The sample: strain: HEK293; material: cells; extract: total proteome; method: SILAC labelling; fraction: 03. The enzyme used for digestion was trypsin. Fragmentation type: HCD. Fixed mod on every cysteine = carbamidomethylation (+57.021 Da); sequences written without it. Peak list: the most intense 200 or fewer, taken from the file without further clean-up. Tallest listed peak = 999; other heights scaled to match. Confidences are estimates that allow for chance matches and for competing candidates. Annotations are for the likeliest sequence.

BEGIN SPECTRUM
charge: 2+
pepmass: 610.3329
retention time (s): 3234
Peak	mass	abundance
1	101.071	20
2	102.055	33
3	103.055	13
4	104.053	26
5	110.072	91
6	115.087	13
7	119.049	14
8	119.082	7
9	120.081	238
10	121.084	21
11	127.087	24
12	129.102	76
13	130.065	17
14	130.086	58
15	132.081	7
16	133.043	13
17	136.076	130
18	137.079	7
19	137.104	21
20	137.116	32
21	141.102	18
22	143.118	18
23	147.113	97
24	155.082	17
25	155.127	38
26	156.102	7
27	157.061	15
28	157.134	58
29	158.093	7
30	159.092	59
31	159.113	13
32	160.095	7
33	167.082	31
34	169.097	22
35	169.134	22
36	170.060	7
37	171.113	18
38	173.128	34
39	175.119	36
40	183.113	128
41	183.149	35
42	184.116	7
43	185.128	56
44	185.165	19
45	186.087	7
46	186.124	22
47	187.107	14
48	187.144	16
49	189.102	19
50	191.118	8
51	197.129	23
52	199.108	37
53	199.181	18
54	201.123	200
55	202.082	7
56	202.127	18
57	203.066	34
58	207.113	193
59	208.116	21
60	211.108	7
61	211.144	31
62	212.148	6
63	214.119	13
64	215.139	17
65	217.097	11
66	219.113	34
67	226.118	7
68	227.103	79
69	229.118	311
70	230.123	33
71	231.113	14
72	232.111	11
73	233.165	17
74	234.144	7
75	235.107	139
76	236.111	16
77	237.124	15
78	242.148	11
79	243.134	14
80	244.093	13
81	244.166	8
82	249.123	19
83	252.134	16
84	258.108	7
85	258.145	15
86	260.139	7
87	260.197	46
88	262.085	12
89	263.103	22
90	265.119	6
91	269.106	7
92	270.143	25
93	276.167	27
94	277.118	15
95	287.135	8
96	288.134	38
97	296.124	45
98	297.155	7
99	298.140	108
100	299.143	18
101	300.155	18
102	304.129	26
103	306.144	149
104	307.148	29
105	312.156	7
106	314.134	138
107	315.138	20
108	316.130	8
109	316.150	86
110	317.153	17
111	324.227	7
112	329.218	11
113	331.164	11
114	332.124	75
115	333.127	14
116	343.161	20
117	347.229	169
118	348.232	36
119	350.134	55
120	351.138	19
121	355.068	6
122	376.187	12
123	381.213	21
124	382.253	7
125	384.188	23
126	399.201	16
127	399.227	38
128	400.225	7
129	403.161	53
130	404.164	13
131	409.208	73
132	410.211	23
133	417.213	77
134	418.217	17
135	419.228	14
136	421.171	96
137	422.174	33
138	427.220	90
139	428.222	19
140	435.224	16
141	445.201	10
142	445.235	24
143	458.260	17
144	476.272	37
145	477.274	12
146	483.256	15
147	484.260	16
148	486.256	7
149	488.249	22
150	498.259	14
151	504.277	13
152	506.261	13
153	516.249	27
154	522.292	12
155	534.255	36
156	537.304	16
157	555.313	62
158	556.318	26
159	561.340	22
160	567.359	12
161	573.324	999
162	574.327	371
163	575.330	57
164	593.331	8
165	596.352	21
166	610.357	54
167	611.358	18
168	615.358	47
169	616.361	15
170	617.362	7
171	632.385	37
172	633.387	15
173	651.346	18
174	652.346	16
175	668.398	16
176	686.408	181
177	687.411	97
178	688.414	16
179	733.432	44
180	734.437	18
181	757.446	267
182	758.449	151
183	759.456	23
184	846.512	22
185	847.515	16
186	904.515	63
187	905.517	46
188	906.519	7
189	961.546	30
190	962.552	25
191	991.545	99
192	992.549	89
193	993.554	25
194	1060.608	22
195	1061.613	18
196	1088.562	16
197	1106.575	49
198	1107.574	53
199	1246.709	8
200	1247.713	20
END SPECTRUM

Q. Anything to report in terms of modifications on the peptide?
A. Negative.

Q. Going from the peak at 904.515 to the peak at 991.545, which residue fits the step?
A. Spacing 87.030 -> serine (S), residue mass 87.032.

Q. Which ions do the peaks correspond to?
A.
y1 +K	147.113
y2 +L	260.197
y3 +S	347.229
y4 +E	476.272
y5 +P	573.324
y6 +I	686.408
y7 +A	757.446
y8 +F	904.515
y9 +S	991.545
y10 +D	1106.575
b2 +LD	229.118
b3 +S	316.150
b5 +FA	534.255
y1-H2O	129.102
y1-NH3	130.086
y3-H2O	329.218
y4-H2O	458.260
y5-H2O	555.313
y6-H2O	668.398
y10-H2O	1088.562
b2-H2O	211.108
b3-H2O	298.140
b5-H2O	516.249
a2	201.123
a5	506.261
internal AI-CO	157.134
internal IP-CO	183.149
internal AI	185.128
internal FA-CO	191.118
internal PE-CO	199.108
internal DS	203.066
internal SF-CO	207.113
internal IP	211.144
internal SF-H2O	217.097
internal FA	219.113
internal PE	227.103
internal SF	235.107
internal SFA-H2O	288.134
internal PES-H2O	296.124
internal SFA	306.144
internal PES	314.134
internal DSF-H2O	332.124
internal DSF	350.134
internal SFAI	419.228
internal DSFA	421.171
internal IPES	427.220
E immonium	102.055
F immonium	120.081
F immonium+i	121.084
a2+i	202.127
internal SF-CO+i	208.116
internal IP+i	212.148
b2+i	230.123
internal SF+i	236.111
b3-H2O+i	299.143
internal SFA+i	307.148
internal PES+i	315.138
b3+i	317.153
internal DSF-H2O+i	333.127
y3+i	348.232
internal DSF+i	351.138
internal DSFA+i	422.174
internal IPES+i	428.222
y4+i	477.274
y5-H2O+i	556.318
y5+i	574.327
y5+2i	575.330
y6+i	687.411
y6+2i	688.414
y7+i	758.449
y7+2i	759.456
y8+i	905.517
y8+2i	906.519
y9+i	992.549
y9+2i	993.554
y10+i	1107.574

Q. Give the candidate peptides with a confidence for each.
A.
- LDSFAIPESLK, probability 0.99

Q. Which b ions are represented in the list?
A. b2, b3 and b5.

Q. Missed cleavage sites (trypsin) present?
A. No missed sites.

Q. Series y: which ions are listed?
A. y1, y2, y3, y4, y5, y6, y7, y8, y9 and y10.